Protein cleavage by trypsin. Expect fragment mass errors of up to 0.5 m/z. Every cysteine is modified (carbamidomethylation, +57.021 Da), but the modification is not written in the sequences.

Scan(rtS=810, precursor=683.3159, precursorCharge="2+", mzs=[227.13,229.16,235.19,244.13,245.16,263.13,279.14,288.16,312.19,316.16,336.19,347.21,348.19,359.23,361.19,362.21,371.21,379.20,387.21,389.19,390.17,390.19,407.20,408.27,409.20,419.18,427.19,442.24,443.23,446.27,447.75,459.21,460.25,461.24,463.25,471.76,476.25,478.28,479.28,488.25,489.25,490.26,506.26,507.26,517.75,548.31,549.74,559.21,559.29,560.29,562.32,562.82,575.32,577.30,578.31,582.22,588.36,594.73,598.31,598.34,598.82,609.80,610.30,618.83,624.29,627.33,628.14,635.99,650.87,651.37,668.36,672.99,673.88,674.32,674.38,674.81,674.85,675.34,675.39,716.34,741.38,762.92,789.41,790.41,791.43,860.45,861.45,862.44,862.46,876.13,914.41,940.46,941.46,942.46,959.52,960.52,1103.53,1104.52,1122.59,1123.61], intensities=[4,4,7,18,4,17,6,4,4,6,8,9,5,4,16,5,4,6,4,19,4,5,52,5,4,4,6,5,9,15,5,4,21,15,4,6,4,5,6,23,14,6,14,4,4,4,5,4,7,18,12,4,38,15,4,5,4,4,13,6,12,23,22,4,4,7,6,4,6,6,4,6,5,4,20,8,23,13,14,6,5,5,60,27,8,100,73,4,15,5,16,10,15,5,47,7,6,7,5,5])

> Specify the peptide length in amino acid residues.
Residue count: 12.

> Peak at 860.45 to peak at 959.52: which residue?
Between the peaks lies a gap of 99.07, matching valine (V), for which the residue mass is 99.07.

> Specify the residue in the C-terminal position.
R = arginine.

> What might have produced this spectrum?
1) ENYVADVEVDGR 0.99

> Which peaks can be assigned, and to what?
y3 at 347.21, y4 at 446.27, y5 at 575.32, y7 at 789.41, y8 at 860.45, y9 at 959.52, y10 at 1122.59, b2 at 244.13, b3 at 407.20, b4 at 506.26, b5 at 577.30, b7 at 791.43, y9-H2O at 941.46, y10-H2O at 1104.52, y11-H2O^2 at 609.80, b2-NH3 at 227.13, b3-H2O at 389.19, b4-H2O at 488.25, b5-H2O at 559.29, b5-NH3 at 560.29, a3 at 379.20, a4 at 478.28, b3 13C at 408.27, b4 13C at 507.26, b5 13C at 578.31, y7 13C at 790.41, y9 13C at 960.52

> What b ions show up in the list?
b2, b3, b4, b5 and b7.

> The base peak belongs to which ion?
That peak, m/z 860.45, is y8: the last 8 residues (ADVEVDGR), charge 1+.

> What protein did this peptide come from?
GTP-binding protein RHO1 (RHO1, P06780), residues 45 to 56.